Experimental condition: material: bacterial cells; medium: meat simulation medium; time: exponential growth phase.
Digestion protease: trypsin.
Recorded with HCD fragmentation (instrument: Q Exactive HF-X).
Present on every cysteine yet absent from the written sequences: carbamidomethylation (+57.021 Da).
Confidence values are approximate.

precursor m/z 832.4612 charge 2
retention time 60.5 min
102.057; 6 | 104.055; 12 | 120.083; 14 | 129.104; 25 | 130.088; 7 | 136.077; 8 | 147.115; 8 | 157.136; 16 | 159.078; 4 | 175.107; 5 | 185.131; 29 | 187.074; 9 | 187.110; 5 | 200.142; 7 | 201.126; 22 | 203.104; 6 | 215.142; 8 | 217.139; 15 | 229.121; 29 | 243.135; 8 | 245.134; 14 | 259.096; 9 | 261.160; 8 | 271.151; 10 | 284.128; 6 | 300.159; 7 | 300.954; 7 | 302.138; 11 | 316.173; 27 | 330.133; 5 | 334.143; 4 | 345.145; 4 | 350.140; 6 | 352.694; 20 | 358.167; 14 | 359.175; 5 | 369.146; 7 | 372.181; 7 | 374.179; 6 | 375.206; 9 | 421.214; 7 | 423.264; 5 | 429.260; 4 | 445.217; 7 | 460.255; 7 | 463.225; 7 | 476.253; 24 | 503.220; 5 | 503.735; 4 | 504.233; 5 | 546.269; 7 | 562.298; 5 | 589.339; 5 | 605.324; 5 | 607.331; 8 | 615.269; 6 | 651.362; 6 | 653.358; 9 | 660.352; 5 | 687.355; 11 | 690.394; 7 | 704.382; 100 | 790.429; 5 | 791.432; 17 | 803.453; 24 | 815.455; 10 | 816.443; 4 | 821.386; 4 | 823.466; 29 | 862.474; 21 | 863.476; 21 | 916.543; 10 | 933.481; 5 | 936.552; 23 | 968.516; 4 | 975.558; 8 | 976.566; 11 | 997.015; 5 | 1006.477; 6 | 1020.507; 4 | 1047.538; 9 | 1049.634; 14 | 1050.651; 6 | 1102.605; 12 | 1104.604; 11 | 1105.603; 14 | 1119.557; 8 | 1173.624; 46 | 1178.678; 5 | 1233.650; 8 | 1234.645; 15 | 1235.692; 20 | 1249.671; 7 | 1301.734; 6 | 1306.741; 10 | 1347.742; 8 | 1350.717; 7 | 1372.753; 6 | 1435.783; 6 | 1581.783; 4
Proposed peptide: VEEAGEILGLTEYLK - high
Theoretical neutral mass: 1662.8716 Da
Mass error: +21.8 ppm
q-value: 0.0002
From protein: Sn-glycerol-3-phosphate ABC transporter ATP-binding protein UgpC (ugpC, A0AAW9JZV2)
Residues: 116-130
Precursor neutral mass: 1662.908 Da
Order not shown by the fragments: V1-E2, G9-L10, T11-E12, Y13-L14
Marked peaks: imm. E (102.057); y1-18 (129.104); y1-17 (130.088); imm. Y (136.077); y1 (147.115); a2 (201.126); b2 (229.121); b3 (358.167); y3 (423.264); b6 (615.269); y5 (653.358); y7 (823.466); y8 (936.552); y9 (1049.634); y10 (1178.678); y11 (1235.692); y12 (1306.741); y13 (1435.783)
Probably co-isolated: AIMLEEIATTITNNK, charge 2, m/z 831.45; its peaks: b2 (185.131); y2 (261.160); b3 (316.173); y3 (375.206); b4 (429.260); y4 (476.253); y5 (589.339); y7 (791.432); y8 (862.474); y9 (975.558); y10 (1104.604); y11 (1233.650)